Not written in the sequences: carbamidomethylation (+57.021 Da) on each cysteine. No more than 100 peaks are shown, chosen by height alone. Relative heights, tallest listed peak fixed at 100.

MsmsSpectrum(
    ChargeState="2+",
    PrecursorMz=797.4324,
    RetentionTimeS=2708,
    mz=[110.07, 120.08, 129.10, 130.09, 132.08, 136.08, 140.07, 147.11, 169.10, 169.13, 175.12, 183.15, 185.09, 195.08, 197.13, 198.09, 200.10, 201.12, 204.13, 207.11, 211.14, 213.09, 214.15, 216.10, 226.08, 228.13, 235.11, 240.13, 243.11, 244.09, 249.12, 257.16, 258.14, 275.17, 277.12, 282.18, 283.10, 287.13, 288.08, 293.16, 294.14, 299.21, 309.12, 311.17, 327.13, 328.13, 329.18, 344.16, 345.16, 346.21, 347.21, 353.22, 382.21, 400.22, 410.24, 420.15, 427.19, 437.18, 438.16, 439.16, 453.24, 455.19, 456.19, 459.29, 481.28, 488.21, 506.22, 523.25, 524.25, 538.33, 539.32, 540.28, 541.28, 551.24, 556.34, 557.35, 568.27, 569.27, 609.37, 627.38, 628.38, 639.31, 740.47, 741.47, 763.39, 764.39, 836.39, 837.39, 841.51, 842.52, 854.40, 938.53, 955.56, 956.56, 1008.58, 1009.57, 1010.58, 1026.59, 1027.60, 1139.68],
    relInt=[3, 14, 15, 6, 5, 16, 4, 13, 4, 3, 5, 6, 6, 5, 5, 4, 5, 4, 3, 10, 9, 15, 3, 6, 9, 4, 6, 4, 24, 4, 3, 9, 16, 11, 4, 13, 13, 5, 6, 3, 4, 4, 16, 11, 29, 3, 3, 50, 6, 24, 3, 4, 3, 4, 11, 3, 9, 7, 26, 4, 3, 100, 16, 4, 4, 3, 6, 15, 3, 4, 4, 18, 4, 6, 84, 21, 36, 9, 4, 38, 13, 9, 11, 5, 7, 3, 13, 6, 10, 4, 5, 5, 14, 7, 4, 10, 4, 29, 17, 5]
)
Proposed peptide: [-17.0265]-QTNQIANTIAPLAQK (confidence 0.99)
Calculated mass: 1592.8522 Da
Share of listed intensity explained: 81%
Bonds covered: 13 of 14
Taxon: Aliivibrio salmonicida
Observed mass: 1592.850 Da
Order not shown by the fragments: Q1-T2
Fragment annotation: 147.11 = y1 | 275.17 = y2 | 346.21 = y3 | 459.29 = y4 | 556.34 = y5 | 627.38 = y6 | 740.47 = y7 | 841.51 = y8 | 955.56 = y9 | 1026.59 = y10 | 1139.68 = y11 | 213.09 = b2 | 327.13 = b3 | 455.19 = b4 | 568.27 = b5 | 639.31 = b6 | 854.40 = b8 | 129.10 = y1-H2O | 130.09 = y1-NH3 | 257.16 = y2-H2O | 258.14 = y2-NH3 | 329.18 = y3-NH3 | 539.32 = y5-NH3 | 938.53 = y9-NH3 | 1008.58 = y10-H2O | 1009.57 = y10-NH3 | 195.08 = b2-H2O | 309.12 = b3-H2O | 437.18 = b4-H2O | 438.16 = b4-NH3 | 551.24 = b5-NH3 | 836.39 = b8-H2O | 185.09 = a2 | 427.19 = a4 | 540.28 = a5 | 169.10 = int AP | 183.15 = int PL-CO | 198.09 = int TN-H2O | 200.10 = int AQ | 211.14 = int PL | 216.10 = int TN | 243.11 = int NQ | 282.18 = int IAP | 287.13 = int ANT | 344.16 = int TNQ | 353.22 = int APLA | 400.22 = int IANT | 410.24 = int PLAQ | 328.13 = b3 isotope | 345.16 = int TNQ isotope | 347.21 = y3 isotope | 439.16 = b4-NH3 isotope | 456.19 = b4 isotope | 541.28 = a5 isotope | 557.35 = y5 isotope | 569.27 = b5 isotope | 628.38 = y6 isotope | 741.47 = y7 isotope | 837.39 = b8-H2O isotope | 842.52 = y8 isotope | 956.56 = y9 isotope | 1010.58 = y10-NH3 isotope | 1027.60 = y10 isotope

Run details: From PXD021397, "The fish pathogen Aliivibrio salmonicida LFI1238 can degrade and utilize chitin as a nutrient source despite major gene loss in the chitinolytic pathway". The sample was prepared from Aliivibrio salmonicida LFI1238. Sample conditions: strain: LFI1238; medium: minimal medium with 1% beta-chitin as sole carbon source; time: mid-exponential phase. For digestion, trypsin was used. Acquired on Q Exactive with HCD.